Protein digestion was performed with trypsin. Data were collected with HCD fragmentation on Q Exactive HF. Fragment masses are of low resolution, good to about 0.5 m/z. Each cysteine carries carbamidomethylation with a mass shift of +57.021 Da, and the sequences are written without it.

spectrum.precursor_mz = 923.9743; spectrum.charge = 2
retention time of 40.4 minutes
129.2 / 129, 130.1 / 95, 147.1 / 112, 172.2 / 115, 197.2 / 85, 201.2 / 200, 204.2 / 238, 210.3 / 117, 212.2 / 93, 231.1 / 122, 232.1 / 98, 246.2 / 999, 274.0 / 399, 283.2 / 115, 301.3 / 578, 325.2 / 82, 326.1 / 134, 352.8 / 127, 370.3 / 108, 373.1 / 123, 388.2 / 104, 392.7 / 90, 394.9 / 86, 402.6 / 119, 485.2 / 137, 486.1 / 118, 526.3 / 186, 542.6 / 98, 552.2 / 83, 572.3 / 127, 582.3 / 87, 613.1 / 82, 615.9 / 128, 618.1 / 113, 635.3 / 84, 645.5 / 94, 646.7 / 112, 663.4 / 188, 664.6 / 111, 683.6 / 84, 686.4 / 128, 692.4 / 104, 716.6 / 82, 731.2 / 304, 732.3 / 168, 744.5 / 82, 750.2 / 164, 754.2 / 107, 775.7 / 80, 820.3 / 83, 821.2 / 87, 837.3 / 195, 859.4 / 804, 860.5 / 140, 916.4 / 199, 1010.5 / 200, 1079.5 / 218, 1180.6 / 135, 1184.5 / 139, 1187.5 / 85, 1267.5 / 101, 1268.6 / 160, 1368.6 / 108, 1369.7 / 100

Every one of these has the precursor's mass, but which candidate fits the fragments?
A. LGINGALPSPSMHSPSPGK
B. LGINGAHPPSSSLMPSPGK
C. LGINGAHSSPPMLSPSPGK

Answer: C (LGINGAHSSPPMLSPSPGK). Ion types: b and y; matched: 7 for A, 9 for B and 13 for C.

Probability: 0.99
Peak labels: y3 = 301.3, y2 = 204.2, y11-18 = 1079.5, y10 = 1010.5, b10-18 = 916.4, b9 = 837.3, b7 = 663.4, b6 = 526.3, b8 = 750.2, y12 = 1184.5, y5 = 485.2, y1-18 = 129.2, y6 = 572.3, y3-18 = 283.2, y1 = 147.1, a4 or y4-18 = 370.3, y4 = 388.2, a7 = 635.3, b9-17 = 820.3